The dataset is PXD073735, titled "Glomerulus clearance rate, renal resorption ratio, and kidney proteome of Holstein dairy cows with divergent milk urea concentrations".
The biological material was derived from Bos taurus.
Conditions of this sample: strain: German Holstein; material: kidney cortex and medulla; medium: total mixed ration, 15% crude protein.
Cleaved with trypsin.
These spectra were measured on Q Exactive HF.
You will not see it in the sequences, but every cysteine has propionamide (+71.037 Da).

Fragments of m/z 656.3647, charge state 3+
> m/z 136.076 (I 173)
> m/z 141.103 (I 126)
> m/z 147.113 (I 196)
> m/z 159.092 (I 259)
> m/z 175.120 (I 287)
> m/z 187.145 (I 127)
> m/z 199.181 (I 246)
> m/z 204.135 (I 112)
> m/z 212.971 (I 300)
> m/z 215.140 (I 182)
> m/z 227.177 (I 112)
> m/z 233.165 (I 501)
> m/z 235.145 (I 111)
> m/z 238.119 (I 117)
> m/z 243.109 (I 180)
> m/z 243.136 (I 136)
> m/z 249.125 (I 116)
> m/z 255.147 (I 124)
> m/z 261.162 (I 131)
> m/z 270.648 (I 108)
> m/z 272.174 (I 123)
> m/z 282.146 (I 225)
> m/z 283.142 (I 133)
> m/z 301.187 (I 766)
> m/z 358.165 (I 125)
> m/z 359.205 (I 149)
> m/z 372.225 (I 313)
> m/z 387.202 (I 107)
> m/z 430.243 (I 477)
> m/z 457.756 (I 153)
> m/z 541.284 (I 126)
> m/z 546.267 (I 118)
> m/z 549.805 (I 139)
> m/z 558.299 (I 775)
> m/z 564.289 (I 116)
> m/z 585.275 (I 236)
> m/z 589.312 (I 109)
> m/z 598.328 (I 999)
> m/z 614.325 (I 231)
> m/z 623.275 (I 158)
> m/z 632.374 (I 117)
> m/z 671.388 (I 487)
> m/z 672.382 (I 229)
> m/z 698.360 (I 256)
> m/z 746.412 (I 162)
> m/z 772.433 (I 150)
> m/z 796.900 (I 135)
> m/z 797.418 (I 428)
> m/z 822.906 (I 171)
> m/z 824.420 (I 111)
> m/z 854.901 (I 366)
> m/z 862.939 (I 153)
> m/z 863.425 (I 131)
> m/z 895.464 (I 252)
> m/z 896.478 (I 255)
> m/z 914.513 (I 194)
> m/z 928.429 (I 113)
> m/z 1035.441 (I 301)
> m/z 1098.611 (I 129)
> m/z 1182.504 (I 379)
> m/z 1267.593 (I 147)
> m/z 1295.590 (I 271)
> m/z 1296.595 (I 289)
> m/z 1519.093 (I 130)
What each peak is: 147.113: y1 | 204.135: y2 | 301.187: y3 | 372.225: y4 | 632.374: y6 | 746.412: y7 | 914.513: y9 | 457.756: y9(2+) | 1098.611: y11 | 549.805: y11(2+) | 598.328: y12(2+) | 227.177: b2 | 772.433: b7 | 541.284: y11-NH3(2+) | 589.312: y12-H2O(2+) | 199.181: a2 | 282.146: PPS internal | 283.142: PAN internal
Suggested sequence: IINQFGVPPSPANFIAPGK (0.99)
Elemental formula: C93H143N23O24
Theoretical neutral mass: 1966.0676 Da
Share of listed intensity explained: 30%
Bonds covered: 10 of 18
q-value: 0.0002
Protein match: Glutathione hydrolase (GGT1, G3N2D8)
Residues: 428-446
Taxon: Bos taurus
Neutral mass: 1966.072 Da
Peptide ends: one end was not made by the enzyme